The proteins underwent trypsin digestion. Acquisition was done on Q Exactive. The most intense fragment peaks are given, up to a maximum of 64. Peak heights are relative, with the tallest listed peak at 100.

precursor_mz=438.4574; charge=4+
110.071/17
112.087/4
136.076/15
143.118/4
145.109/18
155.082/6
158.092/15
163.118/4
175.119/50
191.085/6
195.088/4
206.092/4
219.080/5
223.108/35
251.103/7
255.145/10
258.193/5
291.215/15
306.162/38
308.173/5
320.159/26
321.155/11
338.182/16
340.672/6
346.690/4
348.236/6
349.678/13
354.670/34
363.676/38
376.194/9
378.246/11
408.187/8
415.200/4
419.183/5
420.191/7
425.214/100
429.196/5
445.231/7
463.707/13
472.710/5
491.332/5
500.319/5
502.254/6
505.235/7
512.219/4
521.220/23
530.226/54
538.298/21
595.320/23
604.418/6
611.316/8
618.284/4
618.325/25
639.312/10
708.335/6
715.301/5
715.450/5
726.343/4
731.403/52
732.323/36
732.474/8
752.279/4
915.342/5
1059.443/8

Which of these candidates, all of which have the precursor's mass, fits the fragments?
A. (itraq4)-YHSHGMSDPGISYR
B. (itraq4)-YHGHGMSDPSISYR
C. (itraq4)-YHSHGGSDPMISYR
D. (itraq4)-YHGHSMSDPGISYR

Choose D, (itraq4)-YHGHSMSDPGISYR.

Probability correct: 99%
What each peak is: 425.214 = y3, 530.226 = b8^2, 175.119 = y1, 363.676 = b5^2, 223.108 = int. SY-CO, 354.670 = b5-H2O^2, 320.159 = b4^2, 595.320 = y5, 521.220 = b8-H2O^2, 538.298 = y4, 145.109 = intact tag, 110.071 = imm(H), 338.182 = y2, 158.092 = y1-NH3, 136.076 = imm(Y), 463.707 = b7-H2O^2, 321.155 = y2-NH3, 639.312 = b4, 408.187 = y3-NH3, 611.316 = a4, 1059.443 = b8, 420.191 = b6-H2O^2, 445.231 = b2, 251.103 = int. SY, 155.082 = int. PG, 708.335 = b5-H2O, 502.254 = b3, 191.085 = int. SM-CO, 429.196 = b6^2, 472.710 = b7^2, 219.080 = int. SM, 308.173 = b1, 195.088 = int. HG, 726.343 = b5, 346.690 = y6^2, 112.087 = imm(R-NH3)